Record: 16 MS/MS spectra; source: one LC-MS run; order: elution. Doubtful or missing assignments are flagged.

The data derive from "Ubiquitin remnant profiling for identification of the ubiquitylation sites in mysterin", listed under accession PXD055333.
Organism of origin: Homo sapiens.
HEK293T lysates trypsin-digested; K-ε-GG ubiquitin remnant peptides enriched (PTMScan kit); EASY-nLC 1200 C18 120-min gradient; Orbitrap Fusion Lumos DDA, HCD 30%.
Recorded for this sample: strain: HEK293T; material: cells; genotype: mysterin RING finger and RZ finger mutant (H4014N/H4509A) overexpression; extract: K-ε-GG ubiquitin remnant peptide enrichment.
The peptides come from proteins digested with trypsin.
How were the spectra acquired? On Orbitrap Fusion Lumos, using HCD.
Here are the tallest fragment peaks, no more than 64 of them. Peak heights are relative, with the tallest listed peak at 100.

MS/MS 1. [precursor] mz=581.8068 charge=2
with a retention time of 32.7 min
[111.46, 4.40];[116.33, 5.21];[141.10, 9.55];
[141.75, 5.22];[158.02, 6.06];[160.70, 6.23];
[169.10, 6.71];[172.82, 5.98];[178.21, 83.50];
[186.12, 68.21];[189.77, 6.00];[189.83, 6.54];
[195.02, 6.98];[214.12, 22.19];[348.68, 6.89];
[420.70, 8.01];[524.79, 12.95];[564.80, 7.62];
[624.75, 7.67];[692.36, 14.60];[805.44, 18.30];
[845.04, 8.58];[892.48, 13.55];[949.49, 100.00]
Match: NVGSLDKTSK[GG]
Est. probability: 55%
Next best: NVGSLDK[GG]TSK (prob. 40%)
Too few site-determining ions to place the modification firmly.
Protein's organism: Homo sapiens
Marked peaks (top candidate):
692.36,y5
805.44,y6
892.48,y7
949.49,y8
524.79,y9^2
214.12,b2
348.68,b7-H2O^2
186.12,a2

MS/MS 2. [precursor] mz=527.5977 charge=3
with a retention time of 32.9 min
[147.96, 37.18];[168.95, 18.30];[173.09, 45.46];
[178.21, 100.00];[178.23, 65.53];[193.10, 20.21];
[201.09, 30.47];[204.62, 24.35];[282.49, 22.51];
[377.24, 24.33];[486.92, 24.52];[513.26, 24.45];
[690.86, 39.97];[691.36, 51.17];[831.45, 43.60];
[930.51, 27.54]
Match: AEANQHVVDEK[GG]AR
Est. probability: 60%
Next best: other (prob. 40%)
Marked peaks:
930.51,y7
690.86,y11^2
201.09,b2
173.09,a2

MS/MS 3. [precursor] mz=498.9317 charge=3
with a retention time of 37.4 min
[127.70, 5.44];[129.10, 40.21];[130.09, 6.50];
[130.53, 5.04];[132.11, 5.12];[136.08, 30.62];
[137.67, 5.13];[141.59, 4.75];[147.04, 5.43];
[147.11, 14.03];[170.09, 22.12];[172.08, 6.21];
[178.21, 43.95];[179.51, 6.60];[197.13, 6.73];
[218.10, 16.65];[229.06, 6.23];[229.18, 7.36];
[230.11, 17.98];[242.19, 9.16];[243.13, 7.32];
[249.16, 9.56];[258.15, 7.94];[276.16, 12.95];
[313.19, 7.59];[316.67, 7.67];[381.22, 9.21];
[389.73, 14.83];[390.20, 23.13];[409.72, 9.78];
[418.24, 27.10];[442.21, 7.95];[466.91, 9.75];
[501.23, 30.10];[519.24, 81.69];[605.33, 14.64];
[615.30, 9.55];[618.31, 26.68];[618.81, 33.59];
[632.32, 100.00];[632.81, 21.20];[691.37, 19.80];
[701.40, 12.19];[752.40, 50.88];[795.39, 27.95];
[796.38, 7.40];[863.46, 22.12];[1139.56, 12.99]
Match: LK[GG]KDTYIENEK
Est. probability: 50%
Next best: LKK[GG]DTYIENEK (prob. 45%)
Too few site-determining ions to place the modification firmly.
Protein's organism: Homo sapiens
Marked peaks (top candidate):
147.11,y1
276.16,y2
390.20,y3
519.24,y4
632.32,y5
316.67,y5^2
795.39,y6
1139.56,y9
863.46,b6
129.10,y1-H2O
130.09,y1-NH3
258.15,y2-H2O
501.23,y4-H2O
615.30,y5-NH3
243.13,int(IE)
136.08,Imm-Y

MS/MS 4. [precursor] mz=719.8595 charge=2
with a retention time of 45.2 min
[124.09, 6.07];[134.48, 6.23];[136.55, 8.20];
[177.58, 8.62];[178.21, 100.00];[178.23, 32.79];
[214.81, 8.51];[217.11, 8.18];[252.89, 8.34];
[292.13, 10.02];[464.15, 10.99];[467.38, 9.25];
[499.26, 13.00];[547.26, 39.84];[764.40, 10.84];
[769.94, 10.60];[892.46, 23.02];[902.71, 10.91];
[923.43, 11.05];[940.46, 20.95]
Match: K[GG]QQPPAQPGTC[Carbamidomethyl]I
Est. probability: 90%
Bonds covered: 4 of 11; Protein's organism: Homo sapiens; Residues the ladder does not order: K1-Q3, P4-A6, P8-T10, C11-I12
Marked peaks:
292.13,y2
547.26,y5
940.46,y9
499.26,b3
764.40,b6
892.46,b7
923.43,y9-NH3

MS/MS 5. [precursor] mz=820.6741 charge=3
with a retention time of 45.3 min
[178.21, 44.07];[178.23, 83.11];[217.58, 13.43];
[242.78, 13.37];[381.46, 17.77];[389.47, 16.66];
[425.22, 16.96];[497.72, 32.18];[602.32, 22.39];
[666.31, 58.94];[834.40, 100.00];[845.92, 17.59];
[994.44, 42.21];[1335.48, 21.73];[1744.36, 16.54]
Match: GGAGNTSTSC[Carbamidomethyl]GDSNSIC[Carbamidomethyl]PAPSTM[Oxidation]SK
Est. probability: 60%
Next best: other (prob. 40%)
Marked peaks:
666.31,y6
834.40,y8
994.44,y9
497.72,y9^2
602.32,y6-CH4SO
1335.48,b15-H2O

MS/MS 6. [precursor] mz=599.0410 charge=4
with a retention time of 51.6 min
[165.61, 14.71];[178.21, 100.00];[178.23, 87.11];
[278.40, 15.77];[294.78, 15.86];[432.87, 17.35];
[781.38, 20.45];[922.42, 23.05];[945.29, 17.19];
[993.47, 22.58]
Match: EQGNIYKPNNK[GG]AMADELSEK
Est. probability: 40%
Next best: EQGNIYK[GG]PNNKAMADELSEK (prob. 20%); other (prob. 40%)
Too few site-determining ions to place the modification firmly.
Marked peaks (top candidate):
922.42,y8
993.47,y9

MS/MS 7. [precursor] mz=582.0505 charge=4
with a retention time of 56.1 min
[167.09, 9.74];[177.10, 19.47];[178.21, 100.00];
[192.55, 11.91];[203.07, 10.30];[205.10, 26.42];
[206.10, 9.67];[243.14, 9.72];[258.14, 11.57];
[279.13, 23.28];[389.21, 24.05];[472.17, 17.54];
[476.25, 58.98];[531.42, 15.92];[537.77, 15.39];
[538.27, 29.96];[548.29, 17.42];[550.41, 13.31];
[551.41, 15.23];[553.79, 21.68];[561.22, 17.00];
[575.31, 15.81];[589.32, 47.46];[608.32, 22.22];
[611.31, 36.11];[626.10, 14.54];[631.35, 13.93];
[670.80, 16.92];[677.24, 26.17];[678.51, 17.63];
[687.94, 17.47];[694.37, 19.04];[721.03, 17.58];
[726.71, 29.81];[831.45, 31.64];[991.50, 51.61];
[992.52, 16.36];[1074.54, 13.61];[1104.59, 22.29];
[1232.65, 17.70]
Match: FGLESHAHTIQIC[Carbamidomethyl]K[GG]LSGGQK
Est. probability: 90%
Bonds covered: 9 of 19; Protein's organism: Homo sapiens; Residues the ladder does not order: L3-I10, G17-K20
Marked peaks:
389.21,y4
476.25,y5
589.32,y6
831.45,y7
991.50,y8
1104.59,y9
1232.65,y10
726.71,y19^3
205.10,b2
611.31,b11^2
258.14,y2-NH3
538.27,b10-H2O^2
177.10,a2

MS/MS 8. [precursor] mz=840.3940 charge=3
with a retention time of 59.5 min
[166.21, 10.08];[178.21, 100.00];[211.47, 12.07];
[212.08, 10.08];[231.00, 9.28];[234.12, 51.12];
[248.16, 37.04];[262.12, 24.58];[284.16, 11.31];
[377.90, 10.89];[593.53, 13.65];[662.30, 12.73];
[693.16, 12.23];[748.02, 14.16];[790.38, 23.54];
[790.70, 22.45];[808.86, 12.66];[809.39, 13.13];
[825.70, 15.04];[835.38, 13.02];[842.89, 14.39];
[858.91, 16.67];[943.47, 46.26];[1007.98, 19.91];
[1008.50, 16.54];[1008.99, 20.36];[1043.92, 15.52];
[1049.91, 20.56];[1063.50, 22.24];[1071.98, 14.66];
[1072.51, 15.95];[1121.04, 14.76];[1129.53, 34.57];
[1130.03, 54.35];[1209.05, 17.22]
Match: NFDQEGLVEHC[Carbamidomethyl]K[GG]LFHSTDTK
Est. probability: 85%
Next best: other (prob. 15%)
Bonds covered: 5 of 19; Protein's organism: Homo sapiens; Residues the ladder does not order: N1-F2, D3-Q4, G6-L13, F14-D18, T19-K20
Marked peaks:
248.16,y2
943.47,y15^2
1007.98,y16^2
1129.53,y18^2
262.12,b2
842.89,b13^2
1063.50,y17-NH3^2
1121.04,y18-NH3^2
234.12,a2
1130.03,y18^2 iso1

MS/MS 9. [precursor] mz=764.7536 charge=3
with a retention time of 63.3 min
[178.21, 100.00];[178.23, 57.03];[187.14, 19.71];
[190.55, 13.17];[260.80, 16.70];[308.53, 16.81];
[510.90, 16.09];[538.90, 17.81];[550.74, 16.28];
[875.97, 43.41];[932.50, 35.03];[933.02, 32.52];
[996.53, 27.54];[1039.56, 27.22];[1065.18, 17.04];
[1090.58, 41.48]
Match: ITDVLAK[GG]SEPKPGLPEDLQK
Est. probability: 45%
Next best: ITDVLAKSEPK[GG]PGLPEDLQK (prob. 10%); ITDVLAKSEPKPGLPEDLQK[GG] (prob. 5%); other (prob. 40%)
Too few site-determining ions to place the modification firmly.
Marked peaks (top candidate):
996.53,y9
875.97,y15^2
932.50,y16^2
1039.56,y18^2
187.14,a2

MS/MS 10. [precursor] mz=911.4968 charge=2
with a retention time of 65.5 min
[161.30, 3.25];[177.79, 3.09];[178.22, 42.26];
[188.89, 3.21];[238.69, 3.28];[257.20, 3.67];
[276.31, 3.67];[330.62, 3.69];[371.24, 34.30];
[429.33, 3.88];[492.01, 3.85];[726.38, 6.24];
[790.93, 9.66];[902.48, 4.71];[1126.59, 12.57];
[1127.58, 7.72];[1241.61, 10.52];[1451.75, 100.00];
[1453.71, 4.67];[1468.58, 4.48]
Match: K[GG]KPLDGEYFTLQIR
Est. probability: 50%
Next best: KK[GG]PLDGEYFTLQIR (prob. 10%); other (prob. 40%)
Too few site-determining ions to place the modification firmly.
Marked peaks (top candidate):
1126.59,y9
1241.61,y10
1451.75,y12
726.38,y12^2
371.24,b2

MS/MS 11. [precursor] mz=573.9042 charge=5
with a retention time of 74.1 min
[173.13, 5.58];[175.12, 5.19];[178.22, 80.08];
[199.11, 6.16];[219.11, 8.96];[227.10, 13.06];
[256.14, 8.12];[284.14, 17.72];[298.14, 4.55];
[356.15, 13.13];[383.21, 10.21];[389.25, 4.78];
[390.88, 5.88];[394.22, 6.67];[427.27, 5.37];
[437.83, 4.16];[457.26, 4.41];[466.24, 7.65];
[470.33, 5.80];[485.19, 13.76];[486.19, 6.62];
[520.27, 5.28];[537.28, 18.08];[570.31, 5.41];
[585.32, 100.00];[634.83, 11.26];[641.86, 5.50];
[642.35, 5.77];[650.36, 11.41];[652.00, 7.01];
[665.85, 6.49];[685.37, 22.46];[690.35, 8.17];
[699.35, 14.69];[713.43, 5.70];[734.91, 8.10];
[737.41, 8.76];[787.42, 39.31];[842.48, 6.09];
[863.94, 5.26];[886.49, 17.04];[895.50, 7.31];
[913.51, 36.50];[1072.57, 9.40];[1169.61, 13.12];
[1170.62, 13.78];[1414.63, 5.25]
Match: KLK[GG]AASEAPEEEVSLPWVHLAYQR
Est. probability: 55%
Next best: K[GG]LKAASEAPEEEVSLPWVHLAYQR (prob. 45%)
Too few site-determining ions to place the modification firmly.
Protein's organism: Homo sapiens
Marked peaks (top candidate):
175.12,y1
466.24,y3
537.28,y4
650.36,y5
787.42,y6
394.22,y6^2
886.49,y7
1072.57,y8
1169.61,y9
585.32,y9^2
641.86,y10^2
685.37,y11^2
734.91,y12^2
863.94,y14^2
713.43,b6
842.48,b7
913.51,b8
457.26,b8^2
570.31,b10^2
634.83,b11^2
699.35,b12^2
895.50,b8-H2O
690.35,b12-H2O^2
199.11,int(PE-CO)
227.10,int(PE)
256.14,int(PW-CO)
284.14,int(PW)
298.14,int(EAP)
356.15,int(PEE)
383.21,int(PWV)
427.27,int(LK[GG]A)
485.19,int(PEEE)
520.27,int(PWVH)
1170.62,y9 iso1

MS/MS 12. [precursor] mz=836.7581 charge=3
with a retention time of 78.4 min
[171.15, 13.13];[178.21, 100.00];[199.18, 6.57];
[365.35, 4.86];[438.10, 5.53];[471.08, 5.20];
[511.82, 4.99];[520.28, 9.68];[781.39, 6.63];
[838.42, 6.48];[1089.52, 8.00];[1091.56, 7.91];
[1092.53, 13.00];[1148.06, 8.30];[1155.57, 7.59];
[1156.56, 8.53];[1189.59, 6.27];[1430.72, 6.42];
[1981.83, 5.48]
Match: VVQDTYQIMK[GG]VEGHVFPEFK
Est. probability: 90%
Bonds covered: 6 of 19; Protein's organism: Homo sapiens; Residues the ladder does not order: D4-I8, K10-V11, E12-F16, P17-K20
Marked peaks:
520.28,y4
1089.52,y9
1430.72,y11
781.39,y12^2
1091.56,y17^2
1155.57,y18^2
171.15,a2

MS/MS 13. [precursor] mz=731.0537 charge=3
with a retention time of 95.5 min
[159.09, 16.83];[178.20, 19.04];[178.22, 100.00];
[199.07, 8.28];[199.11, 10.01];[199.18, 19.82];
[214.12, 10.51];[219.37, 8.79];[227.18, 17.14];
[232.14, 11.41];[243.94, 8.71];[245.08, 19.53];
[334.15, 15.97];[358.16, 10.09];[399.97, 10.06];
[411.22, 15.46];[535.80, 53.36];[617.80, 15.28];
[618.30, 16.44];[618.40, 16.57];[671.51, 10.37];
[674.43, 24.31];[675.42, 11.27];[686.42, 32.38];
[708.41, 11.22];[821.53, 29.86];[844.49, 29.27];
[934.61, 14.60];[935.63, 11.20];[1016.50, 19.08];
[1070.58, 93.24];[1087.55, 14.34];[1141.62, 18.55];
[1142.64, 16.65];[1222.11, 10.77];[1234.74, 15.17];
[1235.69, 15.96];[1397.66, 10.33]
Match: EDLVFIFWAPESAPLK[GG]SK
Est. probability: 55%
Next best: EDLVFIFWAPESAPLKSK[GG] (prob. 35%)
Too few site-determining ions to place the modification firmly.
Marked peaks (top candidate):
686.42,y5
844.49,y7
1070.58,y9
535.80,y9^2
1141.62,y10
245.08,b2
358.16,b3
159.09,Imm-W

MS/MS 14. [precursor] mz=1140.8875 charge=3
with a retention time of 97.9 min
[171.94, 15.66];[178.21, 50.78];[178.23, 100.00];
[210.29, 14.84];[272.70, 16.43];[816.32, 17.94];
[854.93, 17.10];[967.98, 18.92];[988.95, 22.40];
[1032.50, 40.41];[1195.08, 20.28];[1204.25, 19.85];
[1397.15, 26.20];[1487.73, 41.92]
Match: LLNTWTNRYPDAK[GG]MDPMNIWDDIITNR
Est. probability: 60%
Next best: other (prob. 40%)
Marked peaks:
1032.50,y8
1487.73,y12
1397.15,y22^2
1195.08,b19^2

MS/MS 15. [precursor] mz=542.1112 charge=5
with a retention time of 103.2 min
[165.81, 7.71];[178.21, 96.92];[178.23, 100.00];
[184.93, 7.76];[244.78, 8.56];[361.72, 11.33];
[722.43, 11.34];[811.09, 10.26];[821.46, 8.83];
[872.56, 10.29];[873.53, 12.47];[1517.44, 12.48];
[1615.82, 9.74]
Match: FPETYHHVLHSLLLAIIPHVTIR
Est. probability: 60%
Next best: other (prob. 40%)
Marked peaks:
722.43,y6
361.72,y6^2
821.46,y21^3

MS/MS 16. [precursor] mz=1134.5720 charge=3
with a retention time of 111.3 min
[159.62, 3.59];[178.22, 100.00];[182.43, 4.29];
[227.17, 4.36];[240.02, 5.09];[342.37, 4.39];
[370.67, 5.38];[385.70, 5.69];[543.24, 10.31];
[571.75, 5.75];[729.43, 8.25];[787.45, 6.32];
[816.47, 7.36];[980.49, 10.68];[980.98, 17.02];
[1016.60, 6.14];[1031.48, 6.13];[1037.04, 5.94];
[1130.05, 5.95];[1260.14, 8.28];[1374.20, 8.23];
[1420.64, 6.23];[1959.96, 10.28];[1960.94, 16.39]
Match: DDIQALDIFLANLPEAK[GG]C[Carbamidomethyl]SEEVSPMQLIK
Est. probability: 60%
Next best: other (prob. 40%)
Marked peaks:
729.43,y6
816.47,y7
1959.96,y16
980.49,y16^2
1037.04,y17^2
543.24,b5
1960.94,y16 iso1